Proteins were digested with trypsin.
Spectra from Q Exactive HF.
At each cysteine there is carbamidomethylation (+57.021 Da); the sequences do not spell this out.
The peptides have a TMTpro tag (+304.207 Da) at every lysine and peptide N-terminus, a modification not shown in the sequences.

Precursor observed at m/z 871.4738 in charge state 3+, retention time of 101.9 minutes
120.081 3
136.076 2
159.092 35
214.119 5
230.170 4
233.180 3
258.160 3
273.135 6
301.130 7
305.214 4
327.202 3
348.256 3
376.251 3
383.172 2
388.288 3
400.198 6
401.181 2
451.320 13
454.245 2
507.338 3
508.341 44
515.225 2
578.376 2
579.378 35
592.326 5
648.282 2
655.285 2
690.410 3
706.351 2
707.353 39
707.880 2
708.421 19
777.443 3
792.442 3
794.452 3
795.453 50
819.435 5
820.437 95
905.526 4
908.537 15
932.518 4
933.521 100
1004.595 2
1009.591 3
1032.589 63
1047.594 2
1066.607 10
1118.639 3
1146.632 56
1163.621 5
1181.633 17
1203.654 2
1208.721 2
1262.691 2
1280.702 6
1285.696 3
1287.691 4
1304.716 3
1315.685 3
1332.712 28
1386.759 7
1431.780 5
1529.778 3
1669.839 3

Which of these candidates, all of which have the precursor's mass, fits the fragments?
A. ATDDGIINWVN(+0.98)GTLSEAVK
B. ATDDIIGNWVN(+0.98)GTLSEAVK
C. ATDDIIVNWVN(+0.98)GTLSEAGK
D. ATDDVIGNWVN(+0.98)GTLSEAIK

Best fit: C

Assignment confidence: very strong
Assigned peaks: 159.09 imm(W), 214.12 int VN, 273.14 int NW-CO, 301.13 int NW, 305.21 tag ion, 327.20 int IVN, 348.26 a1, 376.25 b1, 400.20 int VNW, 401.18 int WVN(+0.98), 451.32 y1, 508.34 y2, 515.23 int NWVN(+0.98), 579.38 y3, 592.33 b3, 690.41 y4-H2O, 707.35 b4, 708.42 y4, 777.44 y5-H2O, 792.44 a5, 795.45 y5, 820.44 b5, 905.53 a6, 908.54 y6, 933.52 b6, 1004.60 a7, 1009.59 y7, 1032.59 b7, 1066.61 y8, 1118.64 a8, 1146.63 b8, 1163.62 y9-H2O, 1181.63 y9, 1262.69 y10-H2O, 1280.70 y10, 1304.72 a9, 1315.69 b9-NH3, 1332.71 b9, 1431.78 b10, 1529.78 b11-NH3